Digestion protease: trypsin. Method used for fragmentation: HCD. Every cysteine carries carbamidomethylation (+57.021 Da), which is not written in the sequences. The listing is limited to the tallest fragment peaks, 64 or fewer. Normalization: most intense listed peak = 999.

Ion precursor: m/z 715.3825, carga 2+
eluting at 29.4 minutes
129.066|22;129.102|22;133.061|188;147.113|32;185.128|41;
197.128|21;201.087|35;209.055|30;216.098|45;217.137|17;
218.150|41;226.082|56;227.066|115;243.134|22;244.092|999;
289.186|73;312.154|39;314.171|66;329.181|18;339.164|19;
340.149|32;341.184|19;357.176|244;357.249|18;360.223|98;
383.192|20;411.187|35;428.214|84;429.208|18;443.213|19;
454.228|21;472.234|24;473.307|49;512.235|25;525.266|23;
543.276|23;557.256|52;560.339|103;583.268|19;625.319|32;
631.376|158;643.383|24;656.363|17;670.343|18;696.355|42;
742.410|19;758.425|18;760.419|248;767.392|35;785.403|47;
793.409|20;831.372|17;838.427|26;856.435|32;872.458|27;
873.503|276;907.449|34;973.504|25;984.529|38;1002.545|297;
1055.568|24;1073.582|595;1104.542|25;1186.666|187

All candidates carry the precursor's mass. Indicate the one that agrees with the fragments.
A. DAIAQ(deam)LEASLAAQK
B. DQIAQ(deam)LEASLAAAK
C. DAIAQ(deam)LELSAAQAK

Answer: B
b and y ions matched: 1 for A, 17 for B and 2 for C.

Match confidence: secure
Interpreted peaks: y1-H2O 129.102, y1 147.113, internal-IA 185.128, internal-AQ(deam) 201.087, a2 216.098, y2 218.150, b2-H2O 226.082, b2-NH3 227.066, internal-Q(deam)L 243.134, b2 244.092, y3 289.186, internal-IAQ(deam) 314.171, a3 329.181, b3-H2O 339.164, b3-NH3 340.149, b3 357.176, y4 360.223, b4-NH3 411.187, b4 428.214, internal-AQ(deam)LE 443.213, y5 473.307, b5 557.256, y6 560.339, y7 631.376, b6 670.343, y8-H2O 742.410, y8 760.419, y9 873.503, y10-H2O 984.529, y10 1002.545, y11-H2O 1055.568, y11 1073.582, y12 1186.666